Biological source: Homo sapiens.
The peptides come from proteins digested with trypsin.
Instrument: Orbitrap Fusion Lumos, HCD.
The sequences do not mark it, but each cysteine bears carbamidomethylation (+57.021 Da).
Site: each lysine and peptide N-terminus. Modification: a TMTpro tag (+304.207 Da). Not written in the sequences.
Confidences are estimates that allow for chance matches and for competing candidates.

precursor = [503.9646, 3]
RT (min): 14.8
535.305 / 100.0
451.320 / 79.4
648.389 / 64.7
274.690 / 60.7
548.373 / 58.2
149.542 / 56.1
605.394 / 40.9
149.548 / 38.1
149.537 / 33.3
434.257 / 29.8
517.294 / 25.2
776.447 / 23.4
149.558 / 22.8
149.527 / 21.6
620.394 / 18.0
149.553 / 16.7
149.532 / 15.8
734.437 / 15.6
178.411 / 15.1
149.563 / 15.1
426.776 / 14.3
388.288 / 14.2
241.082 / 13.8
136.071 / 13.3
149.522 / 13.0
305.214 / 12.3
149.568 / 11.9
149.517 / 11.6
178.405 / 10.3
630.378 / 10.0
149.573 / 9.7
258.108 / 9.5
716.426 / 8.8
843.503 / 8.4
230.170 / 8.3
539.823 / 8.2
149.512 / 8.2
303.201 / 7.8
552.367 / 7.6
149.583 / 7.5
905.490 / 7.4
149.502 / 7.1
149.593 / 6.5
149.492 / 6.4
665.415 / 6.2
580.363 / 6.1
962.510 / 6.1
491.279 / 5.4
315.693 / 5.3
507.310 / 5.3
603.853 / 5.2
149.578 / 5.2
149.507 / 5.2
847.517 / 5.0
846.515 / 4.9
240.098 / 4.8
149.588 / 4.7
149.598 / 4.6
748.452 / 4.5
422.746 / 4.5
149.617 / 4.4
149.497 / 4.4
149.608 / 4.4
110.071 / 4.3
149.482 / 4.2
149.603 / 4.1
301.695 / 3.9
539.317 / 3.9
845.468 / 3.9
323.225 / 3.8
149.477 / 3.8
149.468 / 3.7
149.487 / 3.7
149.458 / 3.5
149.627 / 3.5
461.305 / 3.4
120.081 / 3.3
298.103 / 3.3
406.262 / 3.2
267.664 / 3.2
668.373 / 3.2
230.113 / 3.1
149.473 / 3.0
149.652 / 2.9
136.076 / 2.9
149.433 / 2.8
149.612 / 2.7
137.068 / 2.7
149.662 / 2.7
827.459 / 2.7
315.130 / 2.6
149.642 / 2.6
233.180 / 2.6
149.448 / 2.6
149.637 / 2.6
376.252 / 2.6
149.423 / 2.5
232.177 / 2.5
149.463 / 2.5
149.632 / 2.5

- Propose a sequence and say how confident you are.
  ETLQEGPK
ID confidence: 99%

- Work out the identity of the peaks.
  y1 (451.320); y2 (548.373); y2²⁺ (274.690); y3 (605.394); y3²⁺ (303.201); y4 (734.437); b1 (434.257); b2 (535.305); b3 (648.389); b4 (776.447); b5 (905.490); b6 (962.510); y4-H2O (716.426); y5-NH3 (845.468); y5-H2O²⁺ (422.746); b2-H2O (517.294); b3-H2O (630.378); a1 (406.262); a2 (507.310); a3 (620.394); a4 (748.452); internal QE-CO (230.113); internal QE-H2O (240.098); internal QE (258.108); internal QEG (315.130); intact tag (305.214)

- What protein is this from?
  DNA excision repair protein ERCC-6-like (ERCC6L, Q2NKX8), residues 846 to 853.

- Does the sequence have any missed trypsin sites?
  None.

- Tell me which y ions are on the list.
  y1, y2, y3 and y4.